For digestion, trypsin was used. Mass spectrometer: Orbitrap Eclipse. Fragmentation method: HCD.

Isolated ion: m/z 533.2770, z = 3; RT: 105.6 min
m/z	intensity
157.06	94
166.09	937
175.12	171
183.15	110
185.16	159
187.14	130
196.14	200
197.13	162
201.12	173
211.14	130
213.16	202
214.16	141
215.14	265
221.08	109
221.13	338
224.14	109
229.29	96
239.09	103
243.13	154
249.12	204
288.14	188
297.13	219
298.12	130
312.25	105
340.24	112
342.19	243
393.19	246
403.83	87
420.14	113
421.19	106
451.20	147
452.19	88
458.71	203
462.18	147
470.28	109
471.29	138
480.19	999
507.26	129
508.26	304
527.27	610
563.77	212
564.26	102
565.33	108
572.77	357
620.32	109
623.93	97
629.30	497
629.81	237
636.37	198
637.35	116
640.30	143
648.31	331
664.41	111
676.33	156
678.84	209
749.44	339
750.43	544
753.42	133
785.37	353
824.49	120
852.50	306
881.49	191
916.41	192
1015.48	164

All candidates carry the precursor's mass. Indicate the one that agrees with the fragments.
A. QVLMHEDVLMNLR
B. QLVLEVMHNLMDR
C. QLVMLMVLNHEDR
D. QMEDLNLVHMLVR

B, that is, QLVLEVMHNLMDR. Tally of matched b and y ions: 2 for A, 11 for B, 3 for C and 1 for D.

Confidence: secure
Identified fragments: y1 at 175.12, y3 at 421.19, y5 at 648.31, y6 at 785.37, y6²⁺ at 393.19, y7 at 916.41, y7²⁺ at 458.71, y8 at 1015.48, y9²⁺ at 572.77, y10²⁺ at 629.30, y11²⁺ at 678.84, b2-H2O at 224.14, b5-H2O at 565.33, b6-H2O at 664.41, a2 at 214.16, precursor-H2O³⁺ at 527.27